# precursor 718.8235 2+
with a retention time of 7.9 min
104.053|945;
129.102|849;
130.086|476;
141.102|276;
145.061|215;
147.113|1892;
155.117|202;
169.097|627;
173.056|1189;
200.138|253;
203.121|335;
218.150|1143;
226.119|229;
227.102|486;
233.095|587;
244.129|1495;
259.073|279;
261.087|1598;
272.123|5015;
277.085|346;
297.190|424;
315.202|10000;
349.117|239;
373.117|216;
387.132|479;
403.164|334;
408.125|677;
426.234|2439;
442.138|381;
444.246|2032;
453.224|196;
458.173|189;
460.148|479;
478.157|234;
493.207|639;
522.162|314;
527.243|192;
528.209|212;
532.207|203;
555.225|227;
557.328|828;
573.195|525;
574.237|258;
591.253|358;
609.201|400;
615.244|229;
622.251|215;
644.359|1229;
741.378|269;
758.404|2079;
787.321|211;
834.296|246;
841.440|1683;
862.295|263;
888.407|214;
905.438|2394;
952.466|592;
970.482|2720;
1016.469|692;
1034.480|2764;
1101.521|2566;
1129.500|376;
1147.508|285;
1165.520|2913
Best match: DGVMEM[+15.9949]NSIEPAK
Chance of being right: 99%
Could also be: n/a
Modified residues: oxidation on M6
Elemental formula: C58H97N15O23S2
Monoisotopic mass: 1435.6323 Da
Precursor error: +0.1 ppm
Share of listed intensity explained: 85%
Bond coverage: 11 of 12
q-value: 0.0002
Observed mass: 1435.632 Da
Order not fixed by the main ion series: D1-G2
Assignments: y3 at 315.202; b3 at 272.123; y10 at 1165.520; y9 at 1034.480; y9-CH4SO at 970.482; y10-CH4SO at 1101.521; y4-H2O at 426.234; y8 at 905.438; y7 at 758.404; y4 at 444.246; y1 at 147.113; y8-CH4SO at 841.440; a3 at 244.129; y6 at 644.359; b2 at 173.056; y2 at 218.150; imm. M at 104.053; y1-H2O at 129.102; y5 at 557.328; y9-H2O at 1016.469; int MEM[+15.9949] at 408.125; int PA at 169.097; int EP at 227.102; y1-NH3 at 130.086; y3-H2O at 297.190; int EM[+15.9949] at 277.085; b4 at 403.164; y10-H2O at 1147.508; int EM[+15.9949]-H2O at 259.073; int PA-CO at 141.102; y7-NH3 at 741.378; y2-H2O at 200.138; int M[+15.9949]NS at 349.117; int EM[+15.9949]NS at 478.157; b6-CH4SO at 615.244; a2 at 145.061; y8-NH3 at 888.407; b5 at 532.207; y8²⁺ at 453.224

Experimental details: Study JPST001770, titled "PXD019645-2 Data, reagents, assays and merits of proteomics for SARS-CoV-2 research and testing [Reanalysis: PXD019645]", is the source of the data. The enzyme used for digestion was trypsin. The measurements were made on Orbitrap Fusion Lumos.